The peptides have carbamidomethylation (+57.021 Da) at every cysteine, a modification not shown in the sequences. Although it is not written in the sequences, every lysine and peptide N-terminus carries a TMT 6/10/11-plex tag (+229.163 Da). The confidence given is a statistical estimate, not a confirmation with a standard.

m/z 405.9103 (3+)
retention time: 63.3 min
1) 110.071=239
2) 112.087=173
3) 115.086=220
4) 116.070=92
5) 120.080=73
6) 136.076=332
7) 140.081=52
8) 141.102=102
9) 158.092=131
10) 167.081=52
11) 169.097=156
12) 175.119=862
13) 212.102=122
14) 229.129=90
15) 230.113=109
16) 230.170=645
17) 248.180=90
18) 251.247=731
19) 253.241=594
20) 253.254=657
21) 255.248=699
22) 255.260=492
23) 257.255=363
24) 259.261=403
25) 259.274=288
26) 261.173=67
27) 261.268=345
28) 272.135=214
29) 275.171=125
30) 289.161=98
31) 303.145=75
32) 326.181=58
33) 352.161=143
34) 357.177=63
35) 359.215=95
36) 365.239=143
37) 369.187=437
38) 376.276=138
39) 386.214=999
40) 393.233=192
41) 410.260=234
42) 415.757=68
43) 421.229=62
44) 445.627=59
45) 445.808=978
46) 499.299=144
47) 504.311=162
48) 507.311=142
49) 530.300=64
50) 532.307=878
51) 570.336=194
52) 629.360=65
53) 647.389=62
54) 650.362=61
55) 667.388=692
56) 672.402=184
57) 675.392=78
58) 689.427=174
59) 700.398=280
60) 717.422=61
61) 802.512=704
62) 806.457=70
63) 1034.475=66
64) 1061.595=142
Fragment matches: 386.214 is y3; 532.307 is b2-NH3; 175.119 is y1; 667.388 is y6; 230.170 is cleaved tag; 369.187 is y3-NH3; 136.076 is imm Y; 700.398 is b4-NH3; 272.135 is y2-NH3; 570.336 is y5; 393.233 is b1; 689.427 is a4; 112.087 is imm R-NH3; 499.299 is y4; 365.239 is a1; 158.092 is y1-NH3; 275.171 is b2++; 289.161 is y2; 359.215 is b4++; 806.457 is y7-NH3; 415.757 is b5++; 629.360 is b3-NH3; 650.362 is y6-NH3; 717.422 is b4
Interpretation: YRPAIPNR
Estimated confidence: 99%
Modifications: only the fixed ones
Precursor error: +0.3 ppm
Cleavages seen: 7 of 7
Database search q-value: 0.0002
Protein: Serine/threonine-protein kinase receptor (MGAL_10B078833, A0A8B6F5X5)
Position in protein: 433-440
Taxon: Mytilus galloprovincialis
Order not shown by the fragments: none

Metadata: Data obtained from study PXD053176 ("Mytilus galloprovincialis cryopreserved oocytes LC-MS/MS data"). The sample under study is from Mytilus galloprovincialis. The sample: material: oocytes; multiplexed conditions: seawater control, DMSO 1.5 M, ethylene glycol 1.5 M, each cryoprotectant with flash freezing or monitored slow freezing; fraction: 5. The sample was digested using trypsin. The data come from LTQ Orbitrap Elite.